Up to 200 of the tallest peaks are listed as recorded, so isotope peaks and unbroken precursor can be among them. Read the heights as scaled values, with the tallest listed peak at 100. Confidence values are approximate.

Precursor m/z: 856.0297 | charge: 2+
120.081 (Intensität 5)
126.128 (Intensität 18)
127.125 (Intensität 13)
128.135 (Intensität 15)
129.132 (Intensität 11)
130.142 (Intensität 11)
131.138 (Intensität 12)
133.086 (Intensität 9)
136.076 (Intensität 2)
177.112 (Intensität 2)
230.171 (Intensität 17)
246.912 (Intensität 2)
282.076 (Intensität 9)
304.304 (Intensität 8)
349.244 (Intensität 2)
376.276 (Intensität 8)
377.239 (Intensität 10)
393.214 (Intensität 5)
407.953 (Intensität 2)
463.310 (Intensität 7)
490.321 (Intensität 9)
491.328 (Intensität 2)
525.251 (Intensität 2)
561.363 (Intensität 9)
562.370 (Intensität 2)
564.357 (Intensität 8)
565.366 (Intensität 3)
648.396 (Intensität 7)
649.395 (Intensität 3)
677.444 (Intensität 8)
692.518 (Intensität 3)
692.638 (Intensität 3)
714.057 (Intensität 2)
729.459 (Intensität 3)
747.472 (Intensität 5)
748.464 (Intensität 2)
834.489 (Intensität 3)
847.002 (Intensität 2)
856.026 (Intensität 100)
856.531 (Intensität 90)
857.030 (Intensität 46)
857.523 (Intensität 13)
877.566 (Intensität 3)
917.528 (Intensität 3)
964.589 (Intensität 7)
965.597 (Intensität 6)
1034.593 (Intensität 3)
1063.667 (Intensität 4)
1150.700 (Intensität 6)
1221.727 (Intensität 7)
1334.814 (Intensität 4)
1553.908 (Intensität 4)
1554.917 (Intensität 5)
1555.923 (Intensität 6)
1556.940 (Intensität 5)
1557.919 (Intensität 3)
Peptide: [TMT6plex]-FLASVSTVLTSK[TMT6plex] [99%]
Chemical formula: C73[13C]8H137N15[15N]2O22
Precursor mass error: +6.7 ppm
Explained intensity: 84%
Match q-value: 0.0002
Stretches of unproven order: T7-V8
Peak identities:
- imm(F), 120.081
- tag reporter, 126.128
- tag reporter, 127.125
- tag reporter, 128.135
- tag reporter, 129.132
- tag reporter, 130.142
- tag reporter, 131.138
- whole tag, 230.171
- a1, 349.244
- y1, 376.276
- b1, 377.239
- y2, 463.310
- b2, 490.321
- b2 13C, 491.328
- b3, 561.363
- b3 13C, 562.370
- y3, 564.357
- y3 13C, 565.366
- b4, 648.396
- b4 13C, 649.395
- y4, 677.444
- b5-H2O, 729.459
- b5, 747.472
- b6, 834.489
- p^2, 856.026
- p^2 13C, 856.531
- p^2 13C2, 857.030
- y6, 877.566
- b7-H2O, 917.528
- y7, 964.589
- y7 13C, 965.597
- b8, 1034.593
- y8, 1063.667
- y9, 1150.700
- y10, 1221.727
- y11, 1334.814

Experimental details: The sample is from Rattus norvegicus. Experimental condition: material: adenohypophysis; multiplexed conditions: negative control and GnRH (gonadorelin) treated. For digestion, trypsin was used. How were the spectra acquired? On Q Exactive HF, using HCD.